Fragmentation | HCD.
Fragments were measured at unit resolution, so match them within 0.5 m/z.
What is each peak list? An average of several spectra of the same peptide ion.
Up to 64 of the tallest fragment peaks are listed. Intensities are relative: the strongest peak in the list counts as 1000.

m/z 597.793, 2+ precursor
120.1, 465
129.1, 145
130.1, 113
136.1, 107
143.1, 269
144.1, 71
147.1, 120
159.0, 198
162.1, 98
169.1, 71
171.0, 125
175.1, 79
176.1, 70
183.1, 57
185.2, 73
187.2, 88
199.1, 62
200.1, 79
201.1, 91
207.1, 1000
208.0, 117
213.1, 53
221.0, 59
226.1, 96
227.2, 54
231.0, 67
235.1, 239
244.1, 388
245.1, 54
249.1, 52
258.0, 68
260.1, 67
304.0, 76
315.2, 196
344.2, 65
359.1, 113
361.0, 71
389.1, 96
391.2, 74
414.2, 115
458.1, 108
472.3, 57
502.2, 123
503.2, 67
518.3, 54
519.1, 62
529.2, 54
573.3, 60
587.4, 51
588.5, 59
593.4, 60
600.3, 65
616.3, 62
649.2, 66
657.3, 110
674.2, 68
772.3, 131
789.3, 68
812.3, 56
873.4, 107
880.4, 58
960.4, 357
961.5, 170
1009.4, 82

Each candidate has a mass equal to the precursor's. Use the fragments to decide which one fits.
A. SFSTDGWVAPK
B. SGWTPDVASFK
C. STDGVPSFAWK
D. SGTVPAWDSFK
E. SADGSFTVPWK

The answer is SFSTDGWVAPK, option A.

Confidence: very high
Explained peaks: immonium F 120.1; y1-H2O 129.1; y1 147.1; immonium W 159.0; a2 207.1; y2-H2O 226.1; b2 235.1; y2 244.1; b3-H2O 304.0; y3 315.2; y4 414.2; y5 600.3; y6 657.3; y7 772.3; y8 873.4; b8 880.4; y9 960.4; y9 iso1 961.5